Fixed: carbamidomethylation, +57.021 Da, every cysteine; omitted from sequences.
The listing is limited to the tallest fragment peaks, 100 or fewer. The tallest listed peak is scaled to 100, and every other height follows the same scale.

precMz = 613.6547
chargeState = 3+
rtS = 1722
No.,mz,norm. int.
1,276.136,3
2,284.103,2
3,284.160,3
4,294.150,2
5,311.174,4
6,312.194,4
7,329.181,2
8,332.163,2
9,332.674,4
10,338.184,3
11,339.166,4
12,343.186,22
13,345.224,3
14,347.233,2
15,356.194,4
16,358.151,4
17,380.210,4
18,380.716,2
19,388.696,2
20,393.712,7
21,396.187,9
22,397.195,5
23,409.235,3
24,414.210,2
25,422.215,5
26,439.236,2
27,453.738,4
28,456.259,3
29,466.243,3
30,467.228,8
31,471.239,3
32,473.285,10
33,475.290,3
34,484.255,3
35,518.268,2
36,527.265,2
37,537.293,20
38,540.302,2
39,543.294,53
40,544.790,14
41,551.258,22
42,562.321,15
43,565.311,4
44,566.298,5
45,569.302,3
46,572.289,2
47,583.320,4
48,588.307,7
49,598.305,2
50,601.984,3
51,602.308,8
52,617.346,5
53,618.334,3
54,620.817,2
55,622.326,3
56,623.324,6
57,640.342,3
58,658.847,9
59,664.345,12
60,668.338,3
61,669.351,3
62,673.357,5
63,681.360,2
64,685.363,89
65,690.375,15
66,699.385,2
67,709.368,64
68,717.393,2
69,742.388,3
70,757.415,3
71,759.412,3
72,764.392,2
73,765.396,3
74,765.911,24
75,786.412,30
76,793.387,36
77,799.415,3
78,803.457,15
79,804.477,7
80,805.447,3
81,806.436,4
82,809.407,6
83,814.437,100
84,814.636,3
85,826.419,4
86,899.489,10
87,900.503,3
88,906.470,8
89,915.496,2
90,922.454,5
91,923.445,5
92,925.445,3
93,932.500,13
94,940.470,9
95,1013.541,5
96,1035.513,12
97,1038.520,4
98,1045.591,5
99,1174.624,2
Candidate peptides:
#1 QNLGAVGWNLTPDQVAR (99%)
Chemical formula: C80H127N25O25 | Calculated mass: 1837.9435 Da | Precursor mass error: -0.7 ppm | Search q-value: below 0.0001 | Protein match: Oxidoreductase, aldo/keto reductase family (MXAN_7043, Q1CWR7) | Taxon: Myxococcus xanthus | Neutral mass: 1837.942 Da | Order not shown by the fragments: Q1-L3, G4-A5, V15-R17
Fragment ions:
311.174,int(NLT-H2O)
312.194,int(LTP)
329.181,int(NLT)
338.184,b3-H2O
339.166,b3-NH3
343.186,y6++
345.224,y3
356.194,b3
358.151,int(GWN)
393.712,y7++
396.187,b4-NH3
456.259,y4-NH3
466.243,b5-H2O
467.228,b5-NH3
471.239,int(GWNL)
473.285,y4
484.255,b5
565.311,b6-H2O
566.298,b6-NH3
583.320,b6
588.307,y5
622.326,b7-H2O
640.342,b7
668.338,y6-NH3
669.351,y12-H2O++
685.363,y6
742.388,y14++
786.412,y7
826.419,b8
899.489,y8
922.454,b9-H2O
923.445,b9-NH3
940.470,b9
1013.541,y9

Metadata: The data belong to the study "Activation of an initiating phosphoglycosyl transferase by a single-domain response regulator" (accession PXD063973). Derived from Myxococcus xanthus DK 1622. The sample: strain: DK1622 background; material: cells. Enzymatic digestion was performed using trypsin. Instrument used: Orbitrap Exploris 480. Fragmentation used: HCD.